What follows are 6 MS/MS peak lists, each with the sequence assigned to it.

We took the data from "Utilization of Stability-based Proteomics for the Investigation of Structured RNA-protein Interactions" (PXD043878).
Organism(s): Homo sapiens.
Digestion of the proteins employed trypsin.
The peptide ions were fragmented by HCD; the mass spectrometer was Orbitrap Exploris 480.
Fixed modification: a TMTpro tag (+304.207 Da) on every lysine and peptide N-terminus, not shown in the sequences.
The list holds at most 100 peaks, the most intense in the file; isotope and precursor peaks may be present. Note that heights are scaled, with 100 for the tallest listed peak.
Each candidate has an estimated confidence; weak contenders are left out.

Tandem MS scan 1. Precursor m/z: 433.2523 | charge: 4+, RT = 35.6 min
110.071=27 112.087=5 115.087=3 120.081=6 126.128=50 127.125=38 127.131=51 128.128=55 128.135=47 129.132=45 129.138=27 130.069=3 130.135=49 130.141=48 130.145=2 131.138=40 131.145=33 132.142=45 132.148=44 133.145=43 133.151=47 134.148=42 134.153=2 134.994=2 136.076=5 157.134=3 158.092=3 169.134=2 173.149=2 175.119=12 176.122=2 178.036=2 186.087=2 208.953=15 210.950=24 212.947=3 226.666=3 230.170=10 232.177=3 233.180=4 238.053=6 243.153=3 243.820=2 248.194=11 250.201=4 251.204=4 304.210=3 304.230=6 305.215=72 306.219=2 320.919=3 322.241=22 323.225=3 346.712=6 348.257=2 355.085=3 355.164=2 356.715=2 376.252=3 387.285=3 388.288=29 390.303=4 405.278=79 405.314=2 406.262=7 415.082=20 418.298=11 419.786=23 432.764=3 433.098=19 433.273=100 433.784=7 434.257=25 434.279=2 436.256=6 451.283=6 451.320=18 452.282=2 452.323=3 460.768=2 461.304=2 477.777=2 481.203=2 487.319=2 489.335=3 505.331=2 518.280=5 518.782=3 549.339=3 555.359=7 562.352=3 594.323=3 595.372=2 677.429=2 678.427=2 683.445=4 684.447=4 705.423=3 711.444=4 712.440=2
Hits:
  IHHLDDMLK (0.90)
Modified residues: only the fixed ones; Species: Homo sapiens; Order not shown by the fragments: L4-D5, M7-L8
Fragment annotation: 110.071 (imm(H)); 126.128 (tag reporter); 127.125 (tag reporter); 127.131 (tag reporter); 128.128 (tag reporter); 128.135 (tag reporter); 129.132 (tag reporter); 129.138 (tag reporter); 130.135 (tag reporter); 130.141 (tag reporter); 130.145 (tag reporter); 131.138 (tag reporter); 131.145 (tag reporter); 132.142 (tag reporter); 132.148 (tag reporter); 133.145 (tag reporter); 133.151 (tag reporter); 134.148 (tag reporter); 134.153 (tag reporter); 305.215 (cleaved tag); 306.219 (cleaved tag+i); 346.712 (b3^2); 390.303 (a1); 418.298 (b1); 451.320 (y1); 452.323 (y1+i); 460.768 (b5^2); 518.280 (b6^2); 518.782 (b6^2+i); 555.359 (b2)

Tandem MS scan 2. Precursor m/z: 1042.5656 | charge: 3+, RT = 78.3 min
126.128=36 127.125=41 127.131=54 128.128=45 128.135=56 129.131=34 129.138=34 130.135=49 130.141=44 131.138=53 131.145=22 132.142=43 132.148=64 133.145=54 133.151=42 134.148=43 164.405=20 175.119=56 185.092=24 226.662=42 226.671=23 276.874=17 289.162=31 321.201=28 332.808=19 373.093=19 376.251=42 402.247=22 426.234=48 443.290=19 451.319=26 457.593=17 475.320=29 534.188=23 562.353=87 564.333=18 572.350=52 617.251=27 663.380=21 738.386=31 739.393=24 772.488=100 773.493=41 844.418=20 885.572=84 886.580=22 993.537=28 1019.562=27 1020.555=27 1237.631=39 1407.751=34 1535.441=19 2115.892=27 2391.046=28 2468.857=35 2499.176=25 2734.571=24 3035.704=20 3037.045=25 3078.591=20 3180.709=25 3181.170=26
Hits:
  AVSPLLLTTTNSSEGLSMGNYIGLINR (0.90)
Modified residues: only the fixed ones; Species: Homo sapiens; Order not shown by the fragments: P4-L5, L7-E14, G15-L16, S17-M18, G19-I22, G23-L24
Fragment annotation: 126.128 (tag reporter); 127.125 (tag reporter); 127.131 (tag reporter); 128.128 (tag reporter); 128.135 (tag reporter); 129.131 (tag reporter); 129.138 (tag reporter); 130.135 (tag reporter); 130.141 (tag reporter); 131.138 (tag reporter); 131.145 (tag reporter); 132.142 (tag reporter); 132.148 (tag reporter); 133.145 (tag reporter); 133.151 (tag reporter); 134.148 (tag reporter); 175.119 (y1); 185.092 (int. SP); 289.162 (y2); 376.251 (b1); 402.247 (y3); 475.320 (b2); 562.353 (b3); 572.350 (y5); 772.488 (b5); 773.493 (b5+i); 885.572 (b6); 886.580 (b6+i); 1019.562 (y9); 1237.631 (y11); 1407.751 (y13)

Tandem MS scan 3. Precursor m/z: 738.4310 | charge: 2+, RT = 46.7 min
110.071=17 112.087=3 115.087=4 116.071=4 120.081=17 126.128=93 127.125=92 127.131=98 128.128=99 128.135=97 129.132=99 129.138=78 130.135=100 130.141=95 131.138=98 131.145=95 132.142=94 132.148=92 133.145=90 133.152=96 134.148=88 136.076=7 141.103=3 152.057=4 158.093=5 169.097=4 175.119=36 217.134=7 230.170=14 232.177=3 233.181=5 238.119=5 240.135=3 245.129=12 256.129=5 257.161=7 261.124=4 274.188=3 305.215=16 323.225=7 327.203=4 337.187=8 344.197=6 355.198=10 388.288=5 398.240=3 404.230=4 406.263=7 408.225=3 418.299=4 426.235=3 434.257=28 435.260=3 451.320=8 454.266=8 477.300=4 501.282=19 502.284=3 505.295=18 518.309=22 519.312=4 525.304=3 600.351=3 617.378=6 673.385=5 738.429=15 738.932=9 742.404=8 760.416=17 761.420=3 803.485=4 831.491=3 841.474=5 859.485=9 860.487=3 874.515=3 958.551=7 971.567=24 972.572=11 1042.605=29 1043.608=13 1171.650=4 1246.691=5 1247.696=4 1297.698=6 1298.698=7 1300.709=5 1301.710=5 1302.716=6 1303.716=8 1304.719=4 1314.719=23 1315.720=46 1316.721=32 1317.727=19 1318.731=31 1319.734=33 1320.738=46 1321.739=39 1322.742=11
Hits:
  EAPASVVPFVR (0.99)
Modified residues: only the fixed ones; Species: Homo sapiens; Order not shown by the fragments: P8-F9
Fragment annotation: 112.087 (imm(R-17)); 120.081 (imm(F)); 126.128 (tag reporter); 127.125 (tag reporter); 127.131 (tag reporter); 128.128 (tag reporter); 128.135 (tag reporter); 129.132 (tag reporter); 129.138 (tag reporter); 130.135 (tag reporter); 130.141 (tag reporter); 131.138 (tag reporter); 131.145 (tag reporter); 132.142 (tag reporter); 132.148 (tag reporter); 133.145 (tag reporter); 133.152 (tag reporter); 134.148 (tag reporter); 158.093 (y1-17); 175.119 (y1); 238.119 (int. PAS-18); 240.135 (int. APA); 256.129 (int. PAS); 257.161 (y2-17); 274.188 (y2); 305.215 (cleaved tag); 344.197 (int. VPF); 355.198 (int. PASV); 404.230 (y3-17); 406.263 (a1); 434.257 (b1); 435.260 (b1+i); 454.266 (int. PASVV); 477.300 (a2); 501.282 (y4-17); 502.284 (y4-17+i); 505.295 (b2); 518.309 (y4); 519.312 (y4+i); 600.351 (y5-17); 617.378 (y5); 673.385 (b4); 738.429 (prec^2); 738.932 (prec^2+i); 742.404 (b5-18); 760.416 (b5); 761.420 (b5+i); 803.485 (y7); 831.491 (a6); 841.474 (b6-18); 859.485 (b6); 860.487 (b6+i); 874.515 (y8); 958.551 (b7); 971.567 (y9); 972.572 (y9+i); 1042.605 (y10); 1043.608 (y10+i)

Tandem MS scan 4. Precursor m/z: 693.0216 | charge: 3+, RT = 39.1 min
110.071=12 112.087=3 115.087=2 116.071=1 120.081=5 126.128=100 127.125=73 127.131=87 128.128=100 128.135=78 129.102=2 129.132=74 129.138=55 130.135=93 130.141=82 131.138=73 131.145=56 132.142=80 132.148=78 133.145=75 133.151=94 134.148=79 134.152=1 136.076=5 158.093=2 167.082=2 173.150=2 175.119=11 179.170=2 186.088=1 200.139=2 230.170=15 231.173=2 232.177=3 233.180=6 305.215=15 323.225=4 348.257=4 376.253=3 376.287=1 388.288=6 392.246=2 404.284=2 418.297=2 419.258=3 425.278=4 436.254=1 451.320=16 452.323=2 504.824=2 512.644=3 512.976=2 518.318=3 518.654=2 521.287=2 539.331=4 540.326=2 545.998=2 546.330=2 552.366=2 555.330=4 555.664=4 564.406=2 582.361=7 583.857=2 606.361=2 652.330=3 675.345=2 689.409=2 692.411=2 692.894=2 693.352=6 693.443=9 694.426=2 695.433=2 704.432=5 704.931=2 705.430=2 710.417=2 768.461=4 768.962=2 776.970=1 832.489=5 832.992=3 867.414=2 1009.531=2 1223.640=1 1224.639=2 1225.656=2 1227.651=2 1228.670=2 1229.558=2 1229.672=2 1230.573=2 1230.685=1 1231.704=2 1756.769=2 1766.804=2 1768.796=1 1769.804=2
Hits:
  NFGEDMDDERLK (0.90)
Modified residues: only the fixed ones; Order not shown by the fragments: F2-D5, M6-D8, E9-R10
Fragment annotation: 112.087 (imm(R-17)); 120.081 (imm(F)); 126.128 (tag reporter); 127.125 (tag reporter); 127.131 (tag reporter); 128.128 (tag reporter); 128.135 (tag reporter); 129.132 (tag reporter); 129.138 (tag reporter); 130.135 (tag reporter); 130.141 (tag reporter); 131.138 (tag reporter); 131.145 (tag reporter); 132.142 (tag reporter); 132.148 (tag reporter); 133.145 (tag reporter); 133.151 (tag reporter); 134.148 (tag reporter); 134.152 (tag reporter); 305.215 (cleaved tag); 419.258 (b1); 425.278 (y4^2); 451.320 (y1); 452.323 (y1+i); 564.406 (y2); 867.414 (b5)

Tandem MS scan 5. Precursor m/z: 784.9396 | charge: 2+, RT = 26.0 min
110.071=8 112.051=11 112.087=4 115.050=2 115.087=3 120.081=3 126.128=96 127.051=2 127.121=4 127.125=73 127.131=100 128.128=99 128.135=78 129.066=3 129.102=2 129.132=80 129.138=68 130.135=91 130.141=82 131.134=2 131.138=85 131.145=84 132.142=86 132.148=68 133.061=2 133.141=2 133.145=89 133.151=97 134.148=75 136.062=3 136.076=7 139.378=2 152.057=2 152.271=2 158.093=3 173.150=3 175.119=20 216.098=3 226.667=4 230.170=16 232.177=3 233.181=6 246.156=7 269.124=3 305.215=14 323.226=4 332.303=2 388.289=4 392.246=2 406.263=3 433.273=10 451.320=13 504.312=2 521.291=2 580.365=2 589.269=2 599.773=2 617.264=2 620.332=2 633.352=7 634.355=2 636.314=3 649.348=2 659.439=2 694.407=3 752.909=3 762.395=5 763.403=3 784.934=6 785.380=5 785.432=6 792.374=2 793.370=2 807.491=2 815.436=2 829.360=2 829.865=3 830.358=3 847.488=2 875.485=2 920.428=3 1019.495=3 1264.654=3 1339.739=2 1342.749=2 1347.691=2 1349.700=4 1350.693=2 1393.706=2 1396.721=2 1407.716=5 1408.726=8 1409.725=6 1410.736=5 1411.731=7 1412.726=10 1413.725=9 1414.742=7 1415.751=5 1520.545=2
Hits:
  QAEELNEK (0.99)
Modified residues: only the fixed ones; Species: Homo sapiens; Order not shown by the fragments: none
Fragment annotation: 126.128 (tag reporter); 127.121 (tag reporter); 127.125 (tag reporter); 127.131 (tag reporter); 128.128 (tag reporter); 128.135 (tag reporter); 129.132 (tag reporter); 129.138 (tag reporter); 130.135 (tag reporter); 130.141 (tag reporter); 131.134 (tag reporter); 131.138 (tag reporter); 131.145 (tag reporter); 132.142 (tag reporter); 132.148 (tag reporter); 133.141 (tag reporter); 133.145 (tag reporter); 133.151 (tag reporter); 134.148 (tag reporter); 305.215 (cleaved tag); 433.273 (b1); 451.320 (y1); 504.312 (b2); 580.365 (y2); 633.352 (b3); 634.355 (b3+i); 694.407 (y3); 762.395 (b4); 763.403 (b4+i); 807.491 (y4); 847.488 (a5); 875.485 (b5)

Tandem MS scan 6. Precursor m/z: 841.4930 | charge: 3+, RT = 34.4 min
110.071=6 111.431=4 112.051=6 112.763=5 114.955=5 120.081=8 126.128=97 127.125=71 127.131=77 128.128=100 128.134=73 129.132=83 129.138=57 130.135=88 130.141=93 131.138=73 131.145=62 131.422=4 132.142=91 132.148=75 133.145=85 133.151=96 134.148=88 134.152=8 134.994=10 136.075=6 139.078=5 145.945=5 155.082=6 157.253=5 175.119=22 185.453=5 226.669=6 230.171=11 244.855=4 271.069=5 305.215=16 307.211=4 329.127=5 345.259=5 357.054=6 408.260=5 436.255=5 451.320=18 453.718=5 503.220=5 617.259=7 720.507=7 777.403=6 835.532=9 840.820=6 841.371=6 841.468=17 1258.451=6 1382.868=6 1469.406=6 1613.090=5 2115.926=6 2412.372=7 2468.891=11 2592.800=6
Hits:
  MQQSVYVKDDKIR (0.90)
Modified residues: only the fixed ones; Species: Homo sapiens; Order not shown by the fragments: Q2-V7, K8-D9, K11-I12
Fragment annotation: 126.128 (tag reporter); 127.125 (tag reporter); 127.131 (tag reporter); 128.128 (tag reporter); 128.134 (tag reporter); 129.132 (tag reporter); 129.138 (tag reporter); 130.135 (tag reporter); 130.141 (tag reporter); 131.138 (tag reporter); 131.145 (tag reporter); 132.142 (tag reporter); 132.148 (tag reporter); 133.145 (tag reporter); 133.151 (tag reporter); 134.148 (tag reporter); 134.152 (tag reporter); 136.075 (imm(Y)); 175.119 (y1); 305.215 (cleaved tag); 408.260 (a1); 436.255 (b1); 720.507 (y3); 835.532 (y4); 1382.868 (y6)